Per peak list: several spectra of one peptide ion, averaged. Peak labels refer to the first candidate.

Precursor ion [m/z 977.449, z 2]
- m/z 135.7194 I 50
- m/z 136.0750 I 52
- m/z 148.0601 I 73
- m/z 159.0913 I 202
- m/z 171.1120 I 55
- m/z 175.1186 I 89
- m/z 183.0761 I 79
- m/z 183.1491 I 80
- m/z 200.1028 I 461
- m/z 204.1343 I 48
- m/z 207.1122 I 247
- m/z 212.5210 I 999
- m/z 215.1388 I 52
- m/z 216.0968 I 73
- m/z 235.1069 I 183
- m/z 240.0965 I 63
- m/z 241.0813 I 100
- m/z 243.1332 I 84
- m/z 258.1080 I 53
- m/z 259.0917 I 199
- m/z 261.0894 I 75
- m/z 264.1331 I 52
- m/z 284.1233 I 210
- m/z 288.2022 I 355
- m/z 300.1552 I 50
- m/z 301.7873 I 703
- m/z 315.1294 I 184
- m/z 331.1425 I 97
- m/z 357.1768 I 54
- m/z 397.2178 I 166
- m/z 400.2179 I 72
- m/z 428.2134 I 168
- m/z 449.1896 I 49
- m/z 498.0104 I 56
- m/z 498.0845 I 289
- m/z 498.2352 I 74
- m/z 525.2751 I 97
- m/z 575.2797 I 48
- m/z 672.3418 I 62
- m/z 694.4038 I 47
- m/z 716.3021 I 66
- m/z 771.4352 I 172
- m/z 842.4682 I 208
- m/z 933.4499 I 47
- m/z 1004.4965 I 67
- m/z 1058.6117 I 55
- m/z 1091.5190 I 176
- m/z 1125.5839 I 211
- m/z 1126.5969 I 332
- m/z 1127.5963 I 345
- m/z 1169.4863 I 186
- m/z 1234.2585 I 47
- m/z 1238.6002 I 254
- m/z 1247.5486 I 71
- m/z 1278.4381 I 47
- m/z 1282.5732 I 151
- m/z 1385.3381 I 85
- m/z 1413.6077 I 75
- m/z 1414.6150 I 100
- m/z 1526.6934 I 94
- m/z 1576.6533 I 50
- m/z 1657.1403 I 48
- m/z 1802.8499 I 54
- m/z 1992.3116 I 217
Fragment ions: 397.2178 is y3, 525.2751 is y5, 672.3418 is y6, 933.4499 is y8, 1004.4965 is y9, 1091.5190 is y10, 1238.6002 is y11, 200.1028 is b2, 331.1425 is b3, 716.3021 is b6, 1282.5732 is b11, 243.1332 is y2-NH3, 183.0761 is b2-NH3
Likeliest peptide: AQMEQQFSANFFGAHQL
Chance of being right: 99%
Modifications: none; Formula: C87H124N24O26S; Calculated monoisotopic mass: 1952.8839 Da; Intensity explained: 19%; Bond coverage: 9 of 16; Taxon: Escherichia coli

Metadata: Sample source (organism): Escherichia coli. Fragmentation | HCD.